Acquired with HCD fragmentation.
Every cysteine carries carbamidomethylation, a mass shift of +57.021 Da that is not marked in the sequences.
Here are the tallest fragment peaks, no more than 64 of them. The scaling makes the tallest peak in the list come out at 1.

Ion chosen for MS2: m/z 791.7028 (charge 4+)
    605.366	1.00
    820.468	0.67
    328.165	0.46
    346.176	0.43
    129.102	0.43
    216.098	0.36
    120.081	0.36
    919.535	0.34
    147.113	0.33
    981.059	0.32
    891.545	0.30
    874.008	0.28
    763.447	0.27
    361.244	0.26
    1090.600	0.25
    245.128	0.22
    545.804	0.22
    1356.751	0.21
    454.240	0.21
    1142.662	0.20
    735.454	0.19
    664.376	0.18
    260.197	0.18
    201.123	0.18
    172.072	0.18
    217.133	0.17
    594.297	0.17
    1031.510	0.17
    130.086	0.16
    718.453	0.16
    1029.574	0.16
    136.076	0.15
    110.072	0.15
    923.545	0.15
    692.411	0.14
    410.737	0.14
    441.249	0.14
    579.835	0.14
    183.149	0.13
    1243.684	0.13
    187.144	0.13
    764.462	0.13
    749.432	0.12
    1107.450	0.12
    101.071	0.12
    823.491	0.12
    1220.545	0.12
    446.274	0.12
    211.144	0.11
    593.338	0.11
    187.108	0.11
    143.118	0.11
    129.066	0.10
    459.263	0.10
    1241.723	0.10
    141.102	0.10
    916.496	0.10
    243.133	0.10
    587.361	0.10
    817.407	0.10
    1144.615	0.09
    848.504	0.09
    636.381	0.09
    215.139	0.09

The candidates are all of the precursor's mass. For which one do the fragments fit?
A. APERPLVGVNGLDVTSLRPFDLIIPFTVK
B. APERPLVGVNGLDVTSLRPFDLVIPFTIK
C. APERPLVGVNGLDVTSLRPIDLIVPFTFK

Best fit: B
Ion types: b and y; matched: 13 for A, 17 for B and 13 for C.

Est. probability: 0.99
Labelled peaks:
m/z 147.113: y1 +K
m/z 260.197: y2 +I
m/z 361.244: y3 +T
m/z 605.366: y5 +PF
m/z 718.453: y6 +I
m/z 823.491: y14(2+)
m/z 874.008: y15(2+) +T
m/z 923.545: y16(2+) +V
m/z 981.059: y17(2+) +D
m/z 454.240: b4
m/z 664.376: b6 +PL
m/z 763.447: b7 +V
m/z 820.468: b8 +G
m/z 410.737: b8(2+)
m/z 919.535: b9 +V
m/z 1090.600: b11 +NG
m/z 545.804: b11(2+)
m/z 129.102: y1-H2O
m/z 130.086: y1-NH3
m/z 587.361: y5-H2O
m/z 593.338: b12-H2O(2+)
m/z 141.102: a2
m/z 636.381: a6
m/z 735.454: a7
m/z 891.545: a9
m/z 172.072: internal-NG
m/z 183.149: internal-PL-CO
m/z 187.144: internal-TI-CO
m/z 201.123: internal-VT
m/z 211.144: internal-PL
m/z 215.139: internal-TI
m/z 217.133: internal-PF-CO
m/z 245.128: internal-PF
m/z 328.165: internal-PFT-H2O
m/z 346.176: internal-PFT
m/z 459.263: internal-IPFT
m/z 692.411: internal-PERPLV
m/z 120.081: immonium F